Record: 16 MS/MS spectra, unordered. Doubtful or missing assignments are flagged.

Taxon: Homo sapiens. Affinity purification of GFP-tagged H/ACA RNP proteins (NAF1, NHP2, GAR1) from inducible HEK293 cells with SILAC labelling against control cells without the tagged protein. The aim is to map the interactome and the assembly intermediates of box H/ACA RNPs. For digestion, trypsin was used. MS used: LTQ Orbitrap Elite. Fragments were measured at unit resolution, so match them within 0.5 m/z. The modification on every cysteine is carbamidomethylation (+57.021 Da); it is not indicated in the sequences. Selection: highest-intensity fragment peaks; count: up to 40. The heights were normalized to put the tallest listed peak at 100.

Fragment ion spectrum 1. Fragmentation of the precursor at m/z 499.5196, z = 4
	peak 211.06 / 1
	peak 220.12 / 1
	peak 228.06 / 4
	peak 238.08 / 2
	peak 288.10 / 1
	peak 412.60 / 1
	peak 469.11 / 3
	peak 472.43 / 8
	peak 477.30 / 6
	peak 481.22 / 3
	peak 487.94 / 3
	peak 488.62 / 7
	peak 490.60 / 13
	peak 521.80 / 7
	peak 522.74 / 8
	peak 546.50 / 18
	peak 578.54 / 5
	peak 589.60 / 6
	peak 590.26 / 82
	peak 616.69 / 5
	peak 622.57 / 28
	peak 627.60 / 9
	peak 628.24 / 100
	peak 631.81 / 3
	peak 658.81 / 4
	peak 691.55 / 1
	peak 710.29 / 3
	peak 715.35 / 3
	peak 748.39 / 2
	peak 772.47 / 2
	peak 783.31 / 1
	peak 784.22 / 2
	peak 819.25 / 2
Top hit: INMAHLCIVGSHAVNGVAK(+4) (confident, 99%)
Modified residues: a SILAC label on K19; Chemical formula: C85H139[2H]4N27O24S2; Precursor mass error: +0.1 ppm; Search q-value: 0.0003; Neutral mass: 1994.049 Da
Peak identities: 628.24 = y18+++; 546.50 = b10-H2O++ or y16+++; 522.74 = y15+++; 472.43 = y10++; 521.80 = y11++; 578.54 = y12++; 228.06 = b2

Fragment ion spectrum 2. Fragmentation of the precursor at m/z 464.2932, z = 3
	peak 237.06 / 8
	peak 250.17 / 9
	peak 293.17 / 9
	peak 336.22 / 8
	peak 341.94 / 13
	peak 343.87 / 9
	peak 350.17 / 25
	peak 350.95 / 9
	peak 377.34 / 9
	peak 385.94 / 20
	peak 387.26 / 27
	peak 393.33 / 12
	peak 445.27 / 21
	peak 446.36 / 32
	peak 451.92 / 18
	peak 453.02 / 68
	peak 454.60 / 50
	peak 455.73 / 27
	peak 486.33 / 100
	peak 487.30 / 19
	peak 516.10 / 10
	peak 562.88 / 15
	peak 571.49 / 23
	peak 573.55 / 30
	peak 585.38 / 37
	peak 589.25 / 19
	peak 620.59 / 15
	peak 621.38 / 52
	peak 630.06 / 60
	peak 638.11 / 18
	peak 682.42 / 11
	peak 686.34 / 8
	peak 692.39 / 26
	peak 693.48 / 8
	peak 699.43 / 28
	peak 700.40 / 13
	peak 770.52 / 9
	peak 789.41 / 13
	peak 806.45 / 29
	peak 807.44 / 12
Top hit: K(+4)LDLFANVVHVK(+4) (confident, 99%)
Modified residues: a SILAC label on K1 and a SILAC label on K12; Chemical formula: C65H99[2H]8N17O16; Precursor mass error: -0.4 ppm; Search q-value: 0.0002; Neutral mass: 1389.858 Da
Peak identities: 486.33 = y4; 453.02 = b8++; 630.06 = y11++; 621.38 = b5; 585.38 = y5; 446.36 = a4; 573.55 = y10++; 806.45 = b7; 699.43 = y6; 387.26 = y3; 692.39 = b6; 350.17 = y6++; 571.49 = b10++; 385.94 = y7++; 487.30 = y4 iso1; 700.40 = y6 iso1; 807.44 = b7 iso1; 682.42 = y6-NH3; 516.10 = y9++; 770.52 = y7; 293.17 = y5++; 250.17 = y2; 693.48 = b6 iso1

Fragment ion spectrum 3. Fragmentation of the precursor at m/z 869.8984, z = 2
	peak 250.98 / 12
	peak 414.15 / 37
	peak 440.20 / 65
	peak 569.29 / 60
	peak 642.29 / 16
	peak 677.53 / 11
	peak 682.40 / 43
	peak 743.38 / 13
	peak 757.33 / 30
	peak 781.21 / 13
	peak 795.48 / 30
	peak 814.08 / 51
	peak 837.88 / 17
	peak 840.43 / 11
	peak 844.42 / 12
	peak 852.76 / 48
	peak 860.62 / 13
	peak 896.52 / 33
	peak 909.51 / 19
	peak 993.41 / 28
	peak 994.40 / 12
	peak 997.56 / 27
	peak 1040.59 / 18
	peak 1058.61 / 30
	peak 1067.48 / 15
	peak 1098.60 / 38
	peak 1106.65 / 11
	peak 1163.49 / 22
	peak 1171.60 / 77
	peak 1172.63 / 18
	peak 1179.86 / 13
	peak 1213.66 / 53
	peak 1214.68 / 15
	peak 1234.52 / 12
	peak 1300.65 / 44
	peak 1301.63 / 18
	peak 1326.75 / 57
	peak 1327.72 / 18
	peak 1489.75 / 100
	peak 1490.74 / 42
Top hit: LLMM(ox)AGIDDCYTSAR(+6) (possible, 45%); LLM(ox)MAGIDDCYTSAR(+6) (unlikely, 35%)
The peaks do not settle the modification site.
Neutral mass: 1737.782 Da
Peak identities, assuming the first: 440.20 = y4; 993.41 = y8; 1163.49 = y10; 1234.52 = y11; 994.40 = y8 iso1; 1106.65 = y9

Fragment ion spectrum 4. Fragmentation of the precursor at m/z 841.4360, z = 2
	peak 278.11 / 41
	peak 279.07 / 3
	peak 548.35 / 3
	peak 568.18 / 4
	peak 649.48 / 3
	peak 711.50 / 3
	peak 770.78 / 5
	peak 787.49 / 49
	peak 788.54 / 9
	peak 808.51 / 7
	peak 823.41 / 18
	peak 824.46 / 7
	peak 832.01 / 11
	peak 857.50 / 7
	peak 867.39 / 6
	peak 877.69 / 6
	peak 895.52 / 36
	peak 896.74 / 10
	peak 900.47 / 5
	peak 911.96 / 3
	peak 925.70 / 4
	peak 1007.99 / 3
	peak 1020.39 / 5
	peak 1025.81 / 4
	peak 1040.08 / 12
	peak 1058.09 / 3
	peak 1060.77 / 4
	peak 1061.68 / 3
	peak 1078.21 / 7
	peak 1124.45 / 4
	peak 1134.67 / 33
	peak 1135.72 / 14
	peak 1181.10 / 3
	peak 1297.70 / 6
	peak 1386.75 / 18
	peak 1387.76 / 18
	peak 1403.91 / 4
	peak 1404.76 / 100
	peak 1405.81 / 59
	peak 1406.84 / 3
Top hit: EAALYPHLPPEADPR(+6) (probable, 85%)
Modified residues: a heavy SILAC label on R15; Chemical formula: C70[13C]6H114N20O23; Precursor mass error: +0.4 ppm; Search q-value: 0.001; Neutral mass: 1680.857 Da
Peak identities: 1404.76 = b13; 1405.81 = b13 iso1; 787.49 = y7; 278.11 = y2; 895.52 = b8; 1134.67 = y10; 1386.75 = b13-H2O; 1135.72 = y10 iso1; 832.01 = precursor-H2O++; 788.54 = y7 iso1; 1297.70 = y11; 900.47 = y8; 548.35 = b5; 649.48 = y11++

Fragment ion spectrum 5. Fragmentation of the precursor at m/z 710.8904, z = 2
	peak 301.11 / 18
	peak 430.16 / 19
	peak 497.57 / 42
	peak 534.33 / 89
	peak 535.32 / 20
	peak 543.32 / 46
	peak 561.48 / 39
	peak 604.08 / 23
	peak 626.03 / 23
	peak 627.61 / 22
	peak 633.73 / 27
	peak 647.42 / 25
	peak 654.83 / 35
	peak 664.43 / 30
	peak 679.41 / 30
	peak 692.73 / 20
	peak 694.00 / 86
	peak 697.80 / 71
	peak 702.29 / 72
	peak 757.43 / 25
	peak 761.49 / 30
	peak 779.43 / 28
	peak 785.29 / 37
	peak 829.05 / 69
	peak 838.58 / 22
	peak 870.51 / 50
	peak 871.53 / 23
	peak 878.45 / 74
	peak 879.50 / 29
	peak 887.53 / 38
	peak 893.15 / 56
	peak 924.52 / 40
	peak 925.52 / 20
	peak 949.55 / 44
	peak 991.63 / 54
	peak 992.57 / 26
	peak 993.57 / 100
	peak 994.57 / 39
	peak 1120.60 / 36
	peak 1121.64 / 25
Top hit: GLVNLYNLPGDNK(+4) (probable, 90%)
Modified residues: a SILAC label on K13; Chemical formula: C63H97[2H]4N17O20; Precursor mass error: +0.2 ppm; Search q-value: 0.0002; Neutral mass: 1419.766 Da
Peak identities: 534.33 = y5; 702.29 = precursor-H2O++; 924.52 = y8; 887.53 = b8; 761.49 = y7; 647.42 = y6; 757.43 = b7-NH3; 626.03 = y11++; 535.32 = y5 iso1; 925.52 = y8 iso1

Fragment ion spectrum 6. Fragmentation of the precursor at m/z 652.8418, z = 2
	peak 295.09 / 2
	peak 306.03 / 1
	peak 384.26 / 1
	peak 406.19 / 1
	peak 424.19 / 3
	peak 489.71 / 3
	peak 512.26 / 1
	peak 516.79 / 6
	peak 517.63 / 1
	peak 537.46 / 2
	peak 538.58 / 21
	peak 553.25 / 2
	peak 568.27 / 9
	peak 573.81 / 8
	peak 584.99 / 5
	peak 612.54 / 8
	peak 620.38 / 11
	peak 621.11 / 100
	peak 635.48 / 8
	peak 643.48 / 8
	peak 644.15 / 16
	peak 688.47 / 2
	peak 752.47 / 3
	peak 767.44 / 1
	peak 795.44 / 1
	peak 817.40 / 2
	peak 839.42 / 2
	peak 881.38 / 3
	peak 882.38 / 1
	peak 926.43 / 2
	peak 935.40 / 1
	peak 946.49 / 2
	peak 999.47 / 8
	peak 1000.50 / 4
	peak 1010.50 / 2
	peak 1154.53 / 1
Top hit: R(+6)M(ox)SLIEEEGSK(+4) (probable, 85%)
Modified residues: a heavy SILAC label on R1, oxidation on M2 and a SILAC label on K11; Chemical formula: C46[13C]6H87[2H]4N15O21S; Precursor mass error: +0.3 ppm; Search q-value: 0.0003; Neutral mass: 1303.669 Da
Peak identities: 644.15 = precursor-H2O++; 881.38 = b7; 424.19 = y4; 752.47 = b6; 553.25 = y5; 295.09 = y3; 1010.50 = b8; 882.38 = b7 iso1; 1154.53 = b10

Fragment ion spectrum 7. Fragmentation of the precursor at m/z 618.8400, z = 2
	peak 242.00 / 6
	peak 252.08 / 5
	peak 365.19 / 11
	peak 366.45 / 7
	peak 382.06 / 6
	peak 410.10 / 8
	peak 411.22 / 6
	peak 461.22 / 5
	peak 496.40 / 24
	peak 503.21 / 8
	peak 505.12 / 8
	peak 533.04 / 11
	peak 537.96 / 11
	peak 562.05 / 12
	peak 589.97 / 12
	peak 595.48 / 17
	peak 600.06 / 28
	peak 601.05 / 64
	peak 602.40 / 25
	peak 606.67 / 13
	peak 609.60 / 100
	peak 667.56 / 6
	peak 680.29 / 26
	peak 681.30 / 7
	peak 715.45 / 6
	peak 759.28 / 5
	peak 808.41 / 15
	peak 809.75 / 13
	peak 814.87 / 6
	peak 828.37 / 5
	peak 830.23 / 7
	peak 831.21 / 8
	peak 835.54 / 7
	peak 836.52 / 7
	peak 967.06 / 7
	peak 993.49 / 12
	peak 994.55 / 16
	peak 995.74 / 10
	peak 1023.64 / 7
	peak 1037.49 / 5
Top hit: GCPLPRAPRGR (unlikely, 25%); DQAR(+6)LGCR(+6)SR(+6) (unlikely, 20%)
Another sequence also explains some of the peaks.
Neutral mass: 1235.665 Da
Peak identities, assuming the first: 609.60 = precursor-H2O++; 809.75 = y7; 410.10 = b4-H2O

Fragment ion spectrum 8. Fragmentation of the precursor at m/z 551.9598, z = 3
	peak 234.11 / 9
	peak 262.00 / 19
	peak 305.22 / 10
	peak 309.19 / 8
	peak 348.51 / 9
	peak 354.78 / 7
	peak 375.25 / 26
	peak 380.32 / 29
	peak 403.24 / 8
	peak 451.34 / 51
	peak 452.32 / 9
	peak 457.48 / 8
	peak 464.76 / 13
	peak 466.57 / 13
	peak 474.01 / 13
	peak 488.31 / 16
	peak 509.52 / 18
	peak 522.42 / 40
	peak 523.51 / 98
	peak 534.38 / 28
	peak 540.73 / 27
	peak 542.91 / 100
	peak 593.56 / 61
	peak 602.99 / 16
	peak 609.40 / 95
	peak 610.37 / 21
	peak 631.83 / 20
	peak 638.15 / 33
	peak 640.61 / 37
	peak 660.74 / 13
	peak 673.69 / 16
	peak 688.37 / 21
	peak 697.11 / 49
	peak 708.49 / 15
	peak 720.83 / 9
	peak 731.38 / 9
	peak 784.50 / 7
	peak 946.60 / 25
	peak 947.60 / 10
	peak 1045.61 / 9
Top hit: NFILDQTNVSAAAQR(+6) (confident, 99%)
Modified residues: a heavy SILAC label on R15; Chemical formula: C64[13C]6H114N22O24; Precursor mass error: -0.1 ppm; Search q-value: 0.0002; Neutral mass: 1652.858 Da
Peak identities: 523.51 = b9++; 609.40 = y6; 593.56 = b11-H2O++; 451.34 = y4; 697.11 = y13++; 522.42 = y5; 640.61 = y12++; 638.15 = b12++; 380.32 = y3; 375.25 = b3; 946.60 = b8; 610.37 = y6 iso1; 262.00 = y5++ or b2; 673.69 = b13++; 488.31 = b4; 708.49 = y7; 464.76 = b8-H2O++; 474.01 = b8++; 305.22 = y6++; 947.60 = b8 iso1; 1045.61 = b9; 452.32 = y4 iso1; 731.38 = b6; 234.11 = a2; 309.19 = y2; 354.78 = y7++

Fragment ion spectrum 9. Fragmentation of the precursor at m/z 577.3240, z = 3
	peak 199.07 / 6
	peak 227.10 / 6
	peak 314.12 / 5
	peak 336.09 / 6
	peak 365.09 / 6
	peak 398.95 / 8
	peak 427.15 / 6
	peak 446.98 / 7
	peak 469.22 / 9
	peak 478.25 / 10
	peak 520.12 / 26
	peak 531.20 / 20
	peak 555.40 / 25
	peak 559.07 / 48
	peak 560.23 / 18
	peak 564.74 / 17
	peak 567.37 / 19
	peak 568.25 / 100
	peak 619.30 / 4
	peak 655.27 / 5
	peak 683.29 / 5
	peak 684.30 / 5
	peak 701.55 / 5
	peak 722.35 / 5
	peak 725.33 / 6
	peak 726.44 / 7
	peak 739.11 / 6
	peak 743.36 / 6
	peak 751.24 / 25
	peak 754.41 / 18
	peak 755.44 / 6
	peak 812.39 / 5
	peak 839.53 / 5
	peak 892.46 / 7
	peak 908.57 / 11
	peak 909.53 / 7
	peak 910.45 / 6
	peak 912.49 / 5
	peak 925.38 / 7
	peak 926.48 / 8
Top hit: ARQAEALLGQAQAFVR selected as M+1 (likely, 75%)
Neutral mass: 1728.950 Da (M+1 peak)
Peak identities: 520.12 = b10++; 555.40 = b11++; 751.24 = y14++; 892.46 = b9-H2O; 722.35 = b7-H2O; 314.12 = b6++; 619.30 = b12++

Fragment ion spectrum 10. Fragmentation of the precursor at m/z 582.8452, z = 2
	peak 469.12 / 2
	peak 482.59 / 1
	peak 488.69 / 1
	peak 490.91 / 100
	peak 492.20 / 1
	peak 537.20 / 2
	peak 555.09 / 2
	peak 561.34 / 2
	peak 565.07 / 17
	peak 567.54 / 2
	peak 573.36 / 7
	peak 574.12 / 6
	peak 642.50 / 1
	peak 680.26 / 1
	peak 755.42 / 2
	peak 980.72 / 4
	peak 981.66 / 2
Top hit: unassigned
Neutral mass: 1163.676 Da

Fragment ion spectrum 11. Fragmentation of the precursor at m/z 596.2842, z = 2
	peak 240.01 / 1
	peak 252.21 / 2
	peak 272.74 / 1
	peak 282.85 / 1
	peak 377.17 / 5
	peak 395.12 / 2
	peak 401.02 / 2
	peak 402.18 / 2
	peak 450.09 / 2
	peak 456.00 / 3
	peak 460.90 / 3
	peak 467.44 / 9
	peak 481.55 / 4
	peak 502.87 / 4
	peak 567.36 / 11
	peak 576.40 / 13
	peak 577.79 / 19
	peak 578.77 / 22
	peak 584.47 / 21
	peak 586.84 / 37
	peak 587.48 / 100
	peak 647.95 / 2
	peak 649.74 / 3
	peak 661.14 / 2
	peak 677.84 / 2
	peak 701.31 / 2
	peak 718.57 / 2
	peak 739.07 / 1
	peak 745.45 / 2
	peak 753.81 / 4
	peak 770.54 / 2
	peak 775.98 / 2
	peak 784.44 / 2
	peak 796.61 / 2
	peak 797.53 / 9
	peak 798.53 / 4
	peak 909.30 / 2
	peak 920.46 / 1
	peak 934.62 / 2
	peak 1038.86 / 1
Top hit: none found
Neutral mass: 1190.554 Da

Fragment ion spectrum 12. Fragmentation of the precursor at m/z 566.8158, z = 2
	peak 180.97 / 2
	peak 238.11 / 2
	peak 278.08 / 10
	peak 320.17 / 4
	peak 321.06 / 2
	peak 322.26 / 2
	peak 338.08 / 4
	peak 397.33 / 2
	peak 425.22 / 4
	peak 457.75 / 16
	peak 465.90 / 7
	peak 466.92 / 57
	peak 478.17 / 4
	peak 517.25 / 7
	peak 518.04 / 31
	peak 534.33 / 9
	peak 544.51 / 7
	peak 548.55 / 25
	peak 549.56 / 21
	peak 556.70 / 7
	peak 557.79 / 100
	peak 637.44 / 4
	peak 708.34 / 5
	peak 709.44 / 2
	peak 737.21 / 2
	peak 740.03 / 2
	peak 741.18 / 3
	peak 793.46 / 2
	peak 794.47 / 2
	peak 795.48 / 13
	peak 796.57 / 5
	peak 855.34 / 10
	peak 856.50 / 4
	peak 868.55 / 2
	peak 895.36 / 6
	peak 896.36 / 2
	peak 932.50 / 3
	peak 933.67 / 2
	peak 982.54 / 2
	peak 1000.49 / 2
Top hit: SLHSATTIGNK(+4) (confident, 99%)
Modified residues: a SILAC label on K11; Chemical formula: C47H77[2H]4N15O17; Precursor mass error: -1.4 ppm; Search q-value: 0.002; Neutral mass: 1131.617 Da
Peak identities: 557.79 = precursor-H2O++; 466.92 = y9++; 457.75 = y9-H2O++; 795.48 = y8; 708.34 = y7; 796.57 = y8 iso1; 478.17 = b5-H2O; 338.08 = b3; 320.17 = b3-H2O; 425.22 = b4; 637.44 = y6; 932.50 = y9; 322.26 = y3; 793.46 = b8-H2O; 982.54 = b10; 933.67 = y9 iso1; 868.55 = b9; 709.44 = y7 iso1

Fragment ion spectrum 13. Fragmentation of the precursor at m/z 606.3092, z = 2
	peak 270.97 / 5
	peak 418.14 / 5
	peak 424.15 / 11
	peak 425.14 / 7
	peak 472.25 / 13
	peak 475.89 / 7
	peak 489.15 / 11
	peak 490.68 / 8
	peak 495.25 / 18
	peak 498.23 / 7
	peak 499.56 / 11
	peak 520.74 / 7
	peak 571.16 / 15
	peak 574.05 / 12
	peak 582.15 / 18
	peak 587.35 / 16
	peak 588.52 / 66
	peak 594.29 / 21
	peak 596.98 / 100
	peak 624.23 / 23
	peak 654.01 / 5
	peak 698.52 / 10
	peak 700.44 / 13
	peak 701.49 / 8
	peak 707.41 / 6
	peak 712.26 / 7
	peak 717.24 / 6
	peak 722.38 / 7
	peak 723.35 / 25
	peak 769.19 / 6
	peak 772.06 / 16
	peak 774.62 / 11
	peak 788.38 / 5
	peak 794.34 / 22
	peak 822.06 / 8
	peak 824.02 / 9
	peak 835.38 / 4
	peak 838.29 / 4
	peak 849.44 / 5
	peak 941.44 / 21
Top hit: GNVFAVEAENR(+6) (confident, 99%)
Modified residues: a heavy SILAC label on R11; Chemical formula: C45[13C]6H80N16O18; Precursor mass error: +0.1 ppm; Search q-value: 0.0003; Neutral mass: 1210.604 Da
Peak identities: 596.98 = precursor-H2O++; 723.35 = y6; 624.23 = y5; 794.34 = y7; 941.44 = y8; 495.25 = y4; 571.16 = b6-NH3; 472.25 = b5-NH3; 424.15 = y3; 489.15 = b5; 520.74 = y9++; 717.24 = b7; 270.97 = b3; 788.38 = b8; 418.14 = b4

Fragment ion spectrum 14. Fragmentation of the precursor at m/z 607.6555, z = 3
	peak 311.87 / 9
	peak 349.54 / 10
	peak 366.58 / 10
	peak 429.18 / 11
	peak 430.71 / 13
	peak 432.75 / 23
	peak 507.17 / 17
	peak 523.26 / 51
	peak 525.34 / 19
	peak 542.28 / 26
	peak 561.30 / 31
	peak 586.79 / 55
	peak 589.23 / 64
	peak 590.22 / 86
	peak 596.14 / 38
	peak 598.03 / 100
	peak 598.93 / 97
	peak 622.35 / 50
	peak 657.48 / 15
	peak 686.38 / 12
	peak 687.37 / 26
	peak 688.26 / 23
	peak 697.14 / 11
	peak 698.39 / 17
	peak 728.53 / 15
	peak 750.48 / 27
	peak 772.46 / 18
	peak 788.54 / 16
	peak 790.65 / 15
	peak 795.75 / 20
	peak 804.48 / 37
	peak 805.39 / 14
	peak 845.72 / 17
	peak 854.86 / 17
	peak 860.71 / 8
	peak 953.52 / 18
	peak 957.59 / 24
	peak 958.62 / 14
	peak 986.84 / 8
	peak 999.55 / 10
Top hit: no confident match
Neutral mass: 1819.945 Da

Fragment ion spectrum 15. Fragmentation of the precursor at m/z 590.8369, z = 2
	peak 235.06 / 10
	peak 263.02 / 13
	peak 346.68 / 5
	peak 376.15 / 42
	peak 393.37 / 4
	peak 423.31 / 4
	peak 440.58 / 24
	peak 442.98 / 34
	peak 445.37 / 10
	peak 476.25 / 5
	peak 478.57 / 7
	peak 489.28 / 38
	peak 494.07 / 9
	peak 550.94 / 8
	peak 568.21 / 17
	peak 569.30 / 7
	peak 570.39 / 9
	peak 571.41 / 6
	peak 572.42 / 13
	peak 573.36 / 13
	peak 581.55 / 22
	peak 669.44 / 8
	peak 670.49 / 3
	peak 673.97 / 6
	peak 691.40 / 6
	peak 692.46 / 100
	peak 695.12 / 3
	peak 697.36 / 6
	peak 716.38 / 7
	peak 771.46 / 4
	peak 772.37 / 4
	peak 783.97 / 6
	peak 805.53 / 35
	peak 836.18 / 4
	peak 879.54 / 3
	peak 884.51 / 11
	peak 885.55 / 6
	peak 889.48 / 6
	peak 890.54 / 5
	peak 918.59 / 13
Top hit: DFILPISDVR(+6) (likely, 65%)
Neutral mass: 1179.659 Da
Peak identities: 692.46 = y6; 376.15 = b3; 489.28 = b4; 805.53 = y7; 918.59 = y8; 263.02 = b2; 235.06 = a2; 346.68 = y6++

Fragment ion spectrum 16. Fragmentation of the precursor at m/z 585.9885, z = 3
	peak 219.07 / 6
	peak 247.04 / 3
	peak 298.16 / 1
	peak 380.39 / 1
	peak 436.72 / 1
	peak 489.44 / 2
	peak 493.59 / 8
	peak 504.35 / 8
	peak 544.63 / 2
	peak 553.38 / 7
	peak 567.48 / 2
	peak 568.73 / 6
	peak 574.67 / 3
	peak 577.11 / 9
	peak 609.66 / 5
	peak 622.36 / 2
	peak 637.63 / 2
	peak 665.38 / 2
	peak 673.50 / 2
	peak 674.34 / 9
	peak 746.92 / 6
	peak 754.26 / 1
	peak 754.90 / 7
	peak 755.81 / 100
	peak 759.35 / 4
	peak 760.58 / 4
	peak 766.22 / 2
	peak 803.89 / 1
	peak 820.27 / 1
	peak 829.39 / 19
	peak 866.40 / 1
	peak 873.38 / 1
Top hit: VFYELQHSDK(+4)PVGTK(+4) (likely, 80%)
Neutral mass: 1754.944 Da
Peak identities: 755.81 = y13++; 829.39 = y14++; 674.34 = y12++; 219.07 = a2; 609.66 = y11++; 247.04 = b2